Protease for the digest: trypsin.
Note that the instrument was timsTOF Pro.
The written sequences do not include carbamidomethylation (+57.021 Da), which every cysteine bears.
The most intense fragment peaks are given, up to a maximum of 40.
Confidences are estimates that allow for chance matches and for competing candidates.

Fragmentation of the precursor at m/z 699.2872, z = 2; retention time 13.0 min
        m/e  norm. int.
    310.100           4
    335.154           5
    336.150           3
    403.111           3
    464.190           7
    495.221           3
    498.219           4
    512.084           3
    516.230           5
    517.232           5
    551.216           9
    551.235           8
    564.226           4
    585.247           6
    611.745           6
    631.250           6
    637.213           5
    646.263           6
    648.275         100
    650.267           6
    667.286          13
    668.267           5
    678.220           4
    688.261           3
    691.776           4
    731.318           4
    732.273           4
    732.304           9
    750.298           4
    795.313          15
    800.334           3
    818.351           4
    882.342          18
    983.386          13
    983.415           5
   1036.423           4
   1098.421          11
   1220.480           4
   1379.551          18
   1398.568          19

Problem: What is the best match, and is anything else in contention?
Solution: LGEDTSM[Oxidation]PSECR [99%]

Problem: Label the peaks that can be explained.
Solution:
335.154,y2+
464.190,y3+
498.219,b5-H2O+
516.230,b5+
551.216,y4+
585.247,b6-H2O+
631.250,y5-NH3+
648.275,y5+
667.286,prec-CH4SO++
731.318,y6-CH4SO+
750.298,b7+
795.313,y6+
818.351,y7-CH4SO+
882.342,y7+
983.386,y8+
1098.421,y9+
1220.480,y11-CH4SO+

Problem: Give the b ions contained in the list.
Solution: b5 and b7.

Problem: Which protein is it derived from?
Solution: Transforming growth factor beta receptor type 3 (engl, A0A9Q9ZVF3, Cyprinus carpio), residues 176 to 187 (not unique: other genes encoding it, 1).

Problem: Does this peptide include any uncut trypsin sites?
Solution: None were missed.